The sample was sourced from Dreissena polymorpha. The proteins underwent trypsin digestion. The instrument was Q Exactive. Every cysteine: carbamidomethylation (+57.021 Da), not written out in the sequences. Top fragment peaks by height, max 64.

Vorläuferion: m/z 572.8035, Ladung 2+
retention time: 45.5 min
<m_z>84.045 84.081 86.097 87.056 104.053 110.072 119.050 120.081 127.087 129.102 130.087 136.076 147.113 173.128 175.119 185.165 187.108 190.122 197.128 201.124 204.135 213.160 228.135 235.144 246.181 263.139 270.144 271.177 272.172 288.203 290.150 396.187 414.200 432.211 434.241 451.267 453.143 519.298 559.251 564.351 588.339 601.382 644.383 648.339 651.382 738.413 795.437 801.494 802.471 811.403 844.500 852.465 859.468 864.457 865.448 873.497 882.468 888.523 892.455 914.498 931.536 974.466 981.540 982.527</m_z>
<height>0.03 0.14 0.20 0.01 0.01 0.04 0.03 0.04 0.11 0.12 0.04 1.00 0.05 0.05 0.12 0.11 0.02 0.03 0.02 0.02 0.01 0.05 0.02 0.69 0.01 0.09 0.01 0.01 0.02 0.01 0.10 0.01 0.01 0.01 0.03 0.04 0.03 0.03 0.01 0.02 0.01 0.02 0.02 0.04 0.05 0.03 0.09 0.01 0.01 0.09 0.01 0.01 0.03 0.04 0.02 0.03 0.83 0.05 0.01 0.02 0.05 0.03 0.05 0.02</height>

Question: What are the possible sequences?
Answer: YVSGSSLYIR (firm)

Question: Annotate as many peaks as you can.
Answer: 86.097: imm(L/I); 136.076: imm(Y); 173.128: int. SL-CO; 175.119: y1; 187.108: int. VS; 201.124: int. SL; 235.144: a2; 263.139: b2; 271.177: y2-NH3; 288.203: y2; 434.241: y3-NH3; 451.267: y3; 564.351: y4; 651.382: y5; 738.413: y6; 795.437: y7; 864.457: y8-H2O; 865.448: y8-NH3; 882.468: y8; 981.540: y9

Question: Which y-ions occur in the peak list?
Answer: y1, y2, y3, y4, y5, y6, y7, y8 and y9.